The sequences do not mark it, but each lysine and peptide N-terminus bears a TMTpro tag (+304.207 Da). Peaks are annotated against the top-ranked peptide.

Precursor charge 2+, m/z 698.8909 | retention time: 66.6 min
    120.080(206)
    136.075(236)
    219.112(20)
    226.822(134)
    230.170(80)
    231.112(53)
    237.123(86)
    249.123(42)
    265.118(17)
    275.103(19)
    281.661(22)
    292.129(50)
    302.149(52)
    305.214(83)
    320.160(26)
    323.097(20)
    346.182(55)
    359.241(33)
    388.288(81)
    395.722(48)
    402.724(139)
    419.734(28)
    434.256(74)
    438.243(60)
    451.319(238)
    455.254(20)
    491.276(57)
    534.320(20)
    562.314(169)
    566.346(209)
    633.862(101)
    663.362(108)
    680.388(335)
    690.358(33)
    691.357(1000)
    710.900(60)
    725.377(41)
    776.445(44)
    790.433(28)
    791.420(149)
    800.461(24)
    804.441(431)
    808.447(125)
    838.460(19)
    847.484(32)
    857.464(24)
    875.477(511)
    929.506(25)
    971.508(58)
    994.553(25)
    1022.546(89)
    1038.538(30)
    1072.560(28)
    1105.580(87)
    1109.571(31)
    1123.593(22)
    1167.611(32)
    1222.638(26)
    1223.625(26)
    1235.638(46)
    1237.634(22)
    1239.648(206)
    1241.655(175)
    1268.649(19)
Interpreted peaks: 359.241 [y3+], 800.461 [y7+], 929.506 [y8+], 725.377 [b3+], 838.460 [b4+], 1038.538 [b6+], 1109.571 [b7+], 136.075 [Imm-Y], 305.214 [intact tag]
Candidates, best first:
1. YEQLAEAIR (confidence 90%)
Chemical formula: C56[13C]7H102N14[15N]2O19
Theoretical neutral mass: 1395.7683 Da
Cleavages seen: 6 of 8
Observed mass: 1395.767 Da
Further peaks fit a co-eluting peptide: EGAELAFTYQNDK, 3+, precursor 698.70. Ions: 451.319 [y1+], 491.276 [b2+], 562.314 [b3+], 566.346 [y2+], 680.388 [y3+], 691.357 [b4+], 804.441 [b5+], 808.447 [y4+], 875.477 [b6+], 971.508 [y5+], 1022.546 [b7+], 1072.560 [y6+], 1123.593 [b8+]

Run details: The proteins had been digested by trypsin. The peptides were measured on Orbitrap Fusion Lumos.